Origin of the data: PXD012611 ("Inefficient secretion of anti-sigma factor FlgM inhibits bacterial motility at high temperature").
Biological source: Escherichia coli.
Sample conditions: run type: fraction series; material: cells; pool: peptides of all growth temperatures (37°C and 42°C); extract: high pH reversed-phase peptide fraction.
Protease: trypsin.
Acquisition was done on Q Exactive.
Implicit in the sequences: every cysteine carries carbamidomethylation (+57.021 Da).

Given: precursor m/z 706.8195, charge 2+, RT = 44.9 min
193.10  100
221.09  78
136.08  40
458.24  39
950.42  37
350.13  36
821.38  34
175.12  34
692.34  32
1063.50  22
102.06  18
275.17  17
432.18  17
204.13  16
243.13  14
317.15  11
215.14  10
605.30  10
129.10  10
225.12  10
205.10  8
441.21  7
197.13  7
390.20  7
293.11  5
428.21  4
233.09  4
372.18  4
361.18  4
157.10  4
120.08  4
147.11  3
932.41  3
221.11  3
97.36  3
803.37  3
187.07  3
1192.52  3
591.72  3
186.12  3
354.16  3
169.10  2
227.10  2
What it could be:
- GYELEESFPADR (99%)
Modifications: none | Calculated mass: 1411.6256 Da | Mass error: -0.8 ppm | Matched intensity: 81% | Backbone bonds with an ion: 9 of 11 | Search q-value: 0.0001 | Neutral mass: 1411.624 Da | Order not fixed by the main ion series: G1-Y2, A10-D11
Annotation: 175.12 = y1, 361.18 = y3, 458.24 = y4, 605.30 = y5, 692.34 = y6, 821.38 = y7, 950.42 = y8, 1063.50 = y9, 221.09 = b2, 350.13 = b3, 441.21 = y4-NH3, 803.37 = y7-H2O, 932.41 = y8-H2O, 193.10 = a2, 169.10 = int(PA), 187.07 = int(AD), 215.14 = int(EL-CO), 225.12 = int(EL-H2O), 243.13 = int(EL), 293.11 = int(YE), 354.16 = int(ELE-H2O), 372.18 = int(ELE), 102.06 = immonium E, 120.08 = immonium F, 136.08 = immonium Y